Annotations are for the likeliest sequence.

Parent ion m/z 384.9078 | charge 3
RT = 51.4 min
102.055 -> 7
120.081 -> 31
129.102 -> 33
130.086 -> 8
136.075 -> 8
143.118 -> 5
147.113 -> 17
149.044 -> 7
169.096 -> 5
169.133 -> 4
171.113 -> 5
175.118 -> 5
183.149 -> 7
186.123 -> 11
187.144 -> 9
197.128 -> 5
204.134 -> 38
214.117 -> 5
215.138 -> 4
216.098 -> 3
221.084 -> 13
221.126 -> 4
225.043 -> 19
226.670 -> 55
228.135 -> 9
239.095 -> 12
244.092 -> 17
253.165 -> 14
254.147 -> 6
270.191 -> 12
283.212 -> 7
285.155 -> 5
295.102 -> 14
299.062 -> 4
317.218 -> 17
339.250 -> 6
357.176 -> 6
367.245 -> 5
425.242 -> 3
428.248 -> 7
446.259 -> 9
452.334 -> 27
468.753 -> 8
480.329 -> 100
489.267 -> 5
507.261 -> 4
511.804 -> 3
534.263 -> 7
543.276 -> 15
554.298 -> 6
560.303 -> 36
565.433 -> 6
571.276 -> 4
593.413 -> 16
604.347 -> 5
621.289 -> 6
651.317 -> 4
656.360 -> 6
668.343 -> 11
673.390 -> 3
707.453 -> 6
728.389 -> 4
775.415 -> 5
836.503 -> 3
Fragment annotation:
y1 +K 147.113
y2 +G 204.134
y3 +I 317.218
y4 +E 446.259
y5 +N 560.303
y6 +I 673.390
b2 +IR 270.191
b3 +P 367.245
b4 +I 480.329
b5 +I 593.413
b6 +N 707.453
b7 +E 836.503
y1-H2O 129.102
y1-NH3 130.086
y2-H2O 186.123
y4-H2O 428.248
y5-NH3 543.276
y6-NH3 656.360
y9-NH3²⁺ 511.804
b2-NH3 253.165
b3-H2O²⁺ 175.118
a3 339.250
a4 452.334
int(IG-CO) 143.118
int(IG) 171.113
int(NE-CO) 216.098
int(IN) 228.135
int(NE) 244.092
int(INE) 357.176
E immonium 102.055
Shortlist:
1. IRPIINEIGK - 99%
Theoretical neutral mass: 1151.7026 Da
Precursor mass error: -0.9 ppm
Precursor neutral mass: 1151.702 Da
Stretches of unproven order: I1-R2

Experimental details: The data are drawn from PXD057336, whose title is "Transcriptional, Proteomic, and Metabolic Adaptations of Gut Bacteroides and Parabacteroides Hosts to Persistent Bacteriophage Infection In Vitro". enzyme=trypsin. Spectra were acquired by HCD fragmentation; the instrument was Orbitrap Exploris 480.